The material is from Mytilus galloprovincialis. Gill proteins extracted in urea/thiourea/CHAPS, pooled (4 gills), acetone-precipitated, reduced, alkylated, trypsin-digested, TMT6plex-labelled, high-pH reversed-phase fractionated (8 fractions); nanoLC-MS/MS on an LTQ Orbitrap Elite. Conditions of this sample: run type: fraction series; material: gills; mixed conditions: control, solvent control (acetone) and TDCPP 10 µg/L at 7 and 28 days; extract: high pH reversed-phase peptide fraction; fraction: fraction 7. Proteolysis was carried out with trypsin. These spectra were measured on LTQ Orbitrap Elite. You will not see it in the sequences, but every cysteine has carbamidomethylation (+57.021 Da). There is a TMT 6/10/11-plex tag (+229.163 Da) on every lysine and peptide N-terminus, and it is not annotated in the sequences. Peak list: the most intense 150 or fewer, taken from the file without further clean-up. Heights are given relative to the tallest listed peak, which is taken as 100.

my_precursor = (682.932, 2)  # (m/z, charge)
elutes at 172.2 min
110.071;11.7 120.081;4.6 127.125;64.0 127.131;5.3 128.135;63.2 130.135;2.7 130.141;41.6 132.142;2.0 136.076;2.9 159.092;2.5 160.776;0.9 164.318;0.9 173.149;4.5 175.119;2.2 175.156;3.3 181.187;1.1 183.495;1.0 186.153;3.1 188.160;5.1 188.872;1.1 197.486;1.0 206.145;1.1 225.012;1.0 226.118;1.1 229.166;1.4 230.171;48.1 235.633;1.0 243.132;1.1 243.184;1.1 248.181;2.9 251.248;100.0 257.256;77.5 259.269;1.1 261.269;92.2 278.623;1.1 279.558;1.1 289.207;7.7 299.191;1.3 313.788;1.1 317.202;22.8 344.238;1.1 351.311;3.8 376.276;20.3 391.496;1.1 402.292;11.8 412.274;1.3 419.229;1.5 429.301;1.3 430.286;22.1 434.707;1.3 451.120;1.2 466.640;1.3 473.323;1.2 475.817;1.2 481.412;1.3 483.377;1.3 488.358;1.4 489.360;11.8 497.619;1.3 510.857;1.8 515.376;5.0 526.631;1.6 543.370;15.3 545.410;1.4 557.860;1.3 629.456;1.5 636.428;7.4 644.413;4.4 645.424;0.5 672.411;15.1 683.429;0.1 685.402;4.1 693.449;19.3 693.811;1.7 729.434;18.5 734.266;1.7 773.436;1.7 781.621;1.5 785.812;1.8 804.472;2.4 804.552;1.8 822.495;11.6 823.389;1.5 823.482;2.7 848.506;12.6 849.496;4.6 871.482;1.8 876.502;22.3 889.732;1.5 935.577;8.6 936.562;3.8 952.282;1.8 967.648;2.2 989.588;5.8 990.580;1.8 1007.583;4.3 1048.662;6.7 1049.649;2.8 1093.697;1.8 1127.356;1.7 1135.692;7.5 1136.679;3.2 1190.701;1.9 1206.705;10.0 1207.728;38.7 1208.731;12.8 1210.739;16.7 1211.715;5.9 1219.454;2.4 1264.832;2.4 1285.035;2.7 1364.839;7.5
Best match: SLLEGFLK (99%)
Mods: only the fixed ones; Elemental formula: C59[13C]8H111N11[15N]2O16; Explained intensity: 48%; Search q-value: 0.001; Protein's organism: Mytilus galloprovincialis; Observed mass: 1363.849 Da; Stretches of unproven order: none
Fragment annotation: F immonium (120.08); tag reporter (127.13); tag reporter (127.13); tag reporter (128.14); tag reporter (130.14); tag reporter (130.14); whole tag (230.17); a1 (289.21); b1 (317.20); y1 (376.28); a2 (402.29); b2-18 (412.27); b2 (430.29); y2 (489.36); a3 (515.38); b3 (543.37); y3 (636.43); b4 (672.41); y4 (693.45); b5 (729.43); y5 (822.50); a6 (848.51); b6 (876.50); y6 (935.58); b7 (989.59); y7 (1048.66)